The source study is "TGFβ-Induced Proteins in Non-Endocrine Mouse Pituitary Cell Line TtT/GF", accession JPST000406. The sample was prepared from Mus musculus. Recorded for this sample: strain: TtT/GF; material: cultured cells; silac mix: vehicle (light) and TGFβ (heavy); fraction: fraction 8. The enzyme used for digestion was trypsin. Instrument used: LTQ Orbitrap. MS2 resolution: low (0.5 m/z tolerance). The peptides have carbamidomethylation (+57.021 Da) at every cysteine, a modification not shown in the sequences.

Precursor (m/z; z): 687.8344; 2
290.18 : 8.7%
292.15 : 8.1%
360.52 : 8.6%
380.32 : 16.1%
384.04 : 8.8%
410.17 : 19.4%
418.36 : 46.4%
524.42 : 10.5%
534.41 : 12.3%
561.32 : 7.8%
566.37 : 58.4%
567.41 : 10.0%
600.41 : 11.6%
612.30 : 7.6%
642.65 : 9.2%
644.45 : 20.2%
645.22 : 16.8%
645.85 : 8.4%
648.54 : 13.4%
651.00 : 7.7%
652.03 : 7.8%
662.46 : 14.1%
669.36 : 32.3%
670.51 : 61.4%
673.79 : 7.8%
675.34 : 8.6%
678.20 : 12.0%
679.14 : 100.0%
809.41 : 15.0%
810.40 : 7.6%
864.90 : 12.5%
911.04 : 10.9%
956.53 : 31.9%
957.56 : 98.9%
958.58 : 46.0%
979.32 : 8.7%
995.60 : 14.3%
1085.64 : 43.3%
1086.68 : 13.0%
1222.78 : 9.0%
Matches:
1. CEQPFFWNIK[Label:13C(6)]	0.99
Calculated mass: 1373.6534 Da
Error: +0.6 ppm
Intensity explained: 57%
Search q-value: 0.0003
From protein: WD repeat and FYVE domain-containing protein 1 (Wdfy1, E9Q4P1)
Location: 290-299
Matched peaks: 380.32 is y3, 566.37 is y4, 957.56 is y7, 1085.64 is y8, 290.18 is b2, 418.36 is b3, 662.46 is b5, 809.41 is b6, 995.60 is b7, 679.14 is p-H2O++, 567.41 is y4 M+1, 810.40 is b6 M+1, 958.58 is y7 M+1, 1086.68 is y8 M+1